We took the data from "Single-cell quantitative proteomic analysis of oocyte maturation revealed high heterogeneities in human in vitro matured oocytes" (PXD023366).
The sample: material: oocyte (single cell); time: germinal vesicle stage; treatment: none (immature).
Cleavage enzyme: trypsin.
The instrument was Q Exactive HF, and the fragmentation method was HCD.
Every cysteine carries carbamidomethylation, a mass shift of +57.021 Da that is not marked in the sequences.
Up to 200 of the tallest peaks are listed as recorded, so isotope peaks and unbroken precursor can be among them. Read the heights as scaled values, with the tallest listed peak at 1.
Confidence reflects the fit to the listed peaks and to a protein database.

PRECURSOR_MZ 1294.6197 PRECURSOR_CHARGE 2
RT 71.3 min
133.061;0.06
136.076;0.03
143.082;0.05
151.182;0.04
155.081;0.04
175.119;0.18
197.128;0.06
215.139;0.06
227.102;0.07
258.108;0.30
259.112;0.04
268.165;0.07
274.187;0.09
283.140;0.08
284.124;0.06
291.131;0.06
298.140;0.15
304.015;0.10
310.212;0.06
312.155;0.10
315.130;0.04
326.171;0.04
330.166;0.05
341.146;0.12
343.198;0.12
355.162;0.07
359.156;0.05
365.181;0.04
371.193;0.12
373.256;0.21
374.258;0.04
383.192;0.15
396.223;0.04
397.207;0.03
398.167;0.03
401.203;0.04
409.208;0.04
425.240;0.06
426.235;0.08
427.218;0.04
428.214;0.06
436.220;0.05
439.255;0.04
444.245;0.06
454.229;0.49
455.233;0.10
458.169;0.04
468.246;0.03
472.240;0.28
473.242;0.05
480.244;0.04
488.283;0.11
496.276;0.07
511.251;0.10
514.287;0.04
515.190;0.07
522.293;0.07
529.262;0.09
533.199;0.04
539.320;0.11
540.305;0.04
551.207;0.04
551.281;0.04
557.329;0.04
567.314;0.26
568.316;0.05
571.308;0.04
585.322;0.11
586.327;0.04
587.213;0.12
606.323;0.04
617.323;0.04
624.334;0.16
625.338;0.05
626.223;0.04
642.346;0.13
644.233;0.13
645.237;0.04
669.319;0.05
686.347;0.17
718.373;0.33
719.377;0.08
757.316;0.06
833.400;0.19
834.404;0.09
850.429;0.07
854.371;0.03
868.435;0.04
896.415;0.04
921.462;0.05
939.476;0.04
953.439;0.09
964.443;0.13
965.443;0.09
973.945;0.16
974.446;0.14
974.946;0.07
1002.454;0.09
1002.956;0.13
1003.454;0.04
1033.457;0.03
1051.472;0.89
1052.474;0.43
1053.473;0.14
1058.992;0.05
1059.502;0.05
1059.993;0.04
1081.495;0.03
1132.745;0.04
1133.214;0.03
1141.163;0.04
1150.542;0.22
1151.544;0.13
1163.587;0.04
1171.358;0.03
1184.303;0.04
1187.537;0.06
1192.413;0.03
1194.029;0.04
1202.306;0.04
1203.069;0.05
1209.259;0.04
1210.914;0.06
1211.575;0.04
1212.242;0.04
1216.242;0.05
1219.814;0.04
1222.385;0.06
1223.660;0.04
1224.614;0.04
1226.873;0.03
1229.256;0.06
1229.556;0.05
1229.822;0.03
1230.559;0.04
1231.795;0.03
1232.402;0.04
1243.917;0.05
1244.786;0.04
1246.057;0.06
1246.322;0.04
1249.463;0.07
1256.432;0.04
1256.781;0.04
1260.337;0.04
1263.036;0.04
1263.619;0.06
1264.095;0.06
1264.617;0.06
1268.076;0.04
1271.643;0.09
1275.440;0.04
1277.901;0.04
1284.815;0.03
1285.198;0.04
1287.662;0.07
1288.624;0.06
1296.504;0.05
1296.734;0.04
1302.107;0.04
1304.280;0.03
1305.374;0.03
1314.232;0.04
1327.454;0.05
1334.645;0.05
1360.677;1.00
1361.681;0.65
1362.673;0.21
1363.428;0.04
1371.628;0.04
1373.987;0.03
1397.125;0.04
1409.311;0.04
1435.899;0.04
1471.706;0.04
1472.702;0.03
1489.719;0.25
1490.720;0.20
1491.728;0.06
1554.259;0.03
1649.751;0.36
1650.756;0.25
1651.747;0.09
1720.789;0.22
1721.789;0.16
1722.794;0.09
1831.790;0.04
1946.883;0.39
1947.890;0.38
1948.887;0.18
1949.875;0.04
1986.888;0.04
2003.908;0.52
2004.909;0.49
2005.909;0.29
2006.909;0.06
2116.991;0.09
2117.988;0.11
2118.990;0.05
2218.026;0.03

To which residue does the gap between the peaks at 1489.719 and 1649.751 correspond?
Gap of 160.032 observed, consistent with residue mass 160.031 for cysteine (C) with carbamidomethylation.

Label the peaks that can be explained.
175.12 is y1 +R, 274.19 is y2 +V, 373.26 is y3 +V, 488.28 is y4 +D, 617.32 is y5 +E, 718.37 is y6 +T, 833.40 is y7 +D, 964.44 is y8 +M, 1051.47 is y9 +S, 1150.54 is y10 +V, 1263.62 is y11 +L, 1360.68 is y12 +P, 1489.72 is y13 +E, 1649.75 is y14 +C, 1720.79 is y15 +A, 1946.88 is y17 +PE, 973.95 is y17++, 2003.91 is y18 +G, 1002.45 is y18++, 2116.99 is y19 +L, 1058.99 is y19++, 2218.03 is y20 +T, 143.08 is b2 +AA, 258.11 is b3 +D, 371.19 is b4 +L, 472.24 is b5 +T, 585.32 is b6 +L, 642.35 is b7 +G, 868.44 is b9 +PE, 939.48 is b10 +A, 1033.46 is y9-H2O, 1471.71 is y13-H2O, 1986.89 is y18-NH3, 454.23 is b5-H2O, 567.31 is b6-H2O, 624.33 is b7-H2O, 850.43 is b9-H2O, 921.46 is b10-H2O, 1081.50 is b11-H2O, 343.20 is a4, 444.25 is a5, 557.33 is a6, 155.08 is internal-GP, 197.13 is internal-LT-H2O, 215.14 is internal-LT, 227.10 is internal-PE, 268.17 is internal-LGP, 284.12 is internal-GPE, 298.14 is internal-PEA, 310.21 is internal-PLV, 312.16 is internal-DLT-H2O, 330.17 is internal-DLT, 355.16 is internal-GPEA, 397.21 is internal-LGPE, 401.20 is internal-ADLT, 439.26 is internal-EPLV, 458.17 is internal-PEAC, 587.21 is internal-PEACE, 259.11 is b3 isotope, 374.26 is y3 isotope, 455.23 is b5-H2O isotope, 473.24 is b5 isotope, 568.32 is b6-H2O isotope, 586.33 is b6 isotope, 625.34 is b7-H2O isotope, 719.38 is y6 isotope, 834.40 is y7 isotope, 965.44 is y8 isotope, 974.45 is y17++ isotope, 974.95 is y17++ 2nd isotope, 1002.96 is y18++ isotope, 1003.45 is y18++ 2nd isotope, 1052.47 is y9 isotope, 1053.47 is y9 2nd isotope, 1059.50 is y19++ isotope, 1151.54 is y10 isotope, 1264.62 is y11 isotope, 1361.68 is y12 isotope, 1362.67 is y12 2nd isotope, 1472.70 is y13-H2O isotope, 1490.72 is y13 isotope, 1491.73 is y13 2nd isotope, 1650.76 is y14 isotope, 1651.75 is y14 2nd isotope, 1721.79 is y15 isotope, 1722.79 is y15 2nd isotope, 1947.89 is y17 isotope, 1948.89 is y17 2nd isotope, 1949.88 is y17 3rd isotope, 2004.91 is y18 isotope, 2005.91 is y18 2nd isotope, 2006.91 is y18 3rd isotope, 2117.99 is y19 isotope, 2118.99 is y19 2nd isotope

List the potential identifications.
AADLTLGPEACEPLVSMDTEDVVR
Posterior probability: 99%
Close rivals: none in contention

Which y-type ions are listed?
y1, y2, y3, y4, y5, y6, y7, y8, y9, y10, y11, y12, y13, y14, y15, y17, y18, y19 and y20.